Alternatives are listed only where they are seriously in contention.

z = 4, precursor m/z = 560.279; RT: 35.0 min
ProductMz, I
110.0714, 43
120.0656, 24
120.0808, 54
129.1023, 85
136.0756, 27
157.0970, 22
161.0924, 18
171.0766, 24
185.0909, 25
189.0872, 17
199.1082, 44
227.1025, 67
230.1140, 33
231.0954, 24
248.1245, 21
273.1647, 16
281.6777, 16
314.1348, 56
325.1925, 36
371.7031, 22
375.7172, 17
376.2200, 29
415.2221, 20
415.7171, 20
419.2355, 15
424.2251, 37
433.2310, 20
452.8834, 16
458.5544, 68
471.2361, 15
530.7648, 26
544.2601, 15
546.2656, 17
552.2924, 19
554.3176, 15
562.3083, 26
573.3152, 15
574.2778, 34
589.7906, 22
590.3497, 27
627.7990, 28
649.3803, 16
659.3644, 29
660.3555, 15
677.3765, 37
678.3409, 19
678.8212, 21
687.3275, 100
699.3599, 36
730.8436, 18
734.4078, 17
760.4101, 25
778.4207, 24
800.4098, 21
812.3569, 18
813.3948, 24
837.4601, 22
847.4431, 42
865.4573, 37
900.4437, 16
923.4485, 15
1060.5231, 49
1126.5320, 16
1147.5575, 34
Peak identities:
y1	120.0656
y2	248.1245
y3	376.2200
y5	699.3599
y6	800.4098
y8	1060.5231
y8++	530.7648
y9	1147.5575
y9++	574.2778
y11++	687.3275
y11+++	458.5544
y12++	730.8436
b5	590.3497
b6	677.3765
b7	778.4207
b8	865.4573
b8++	433.2310
b11++	589.7906
y2-H2O	230.1140
y2-NH3	231.0954
y11-NH3++	678.8212
b5-NH3	573.3152
b6-H2O	659.3644
b6-NH3	660.3555
b7-H2O	760.4101
b8-H2O	847.4431
b8-H2O++	424.2251
a6	649.3803
a8	837.4601
int SP-CO	157.0970
int ST-CO	161.0924
int ST-H2O	171.0766
int SP	185.0909
int ST	189.0872
int PE-CO	199.1082
int PE	227.1025
int SPE	314.1348
immonium H	110.0714
immonium F	120.0808
immonium Y	136.0756
Possible identities:
1) KRTGFSTSPESPYTHWKQT (0.99)
Molecular formula: C100H148N28O31; Monoisotopic mass: 2237.0865 Da; Matched intensity: 71%; Bond coverage: 11 of 18; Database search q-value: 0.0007; Source protein: Protein arginine N-methyltransferase 1 (PRMT1, Q99873); Organism: Homo sapiens; Order not shown by the fragments: K1-F5, P9-E10, P12-Y13, H15-W16

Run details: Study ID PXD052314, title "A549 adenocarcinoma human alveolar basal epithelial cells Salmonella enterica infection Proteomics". Species listed for the study: Escherichia coli and Homo sapiens. Experimental condition: strain: A549; material: cells. No protease digestion was performed before the peptides were measured. These are HCD spectra acquired on Orbitrap Exploris 480.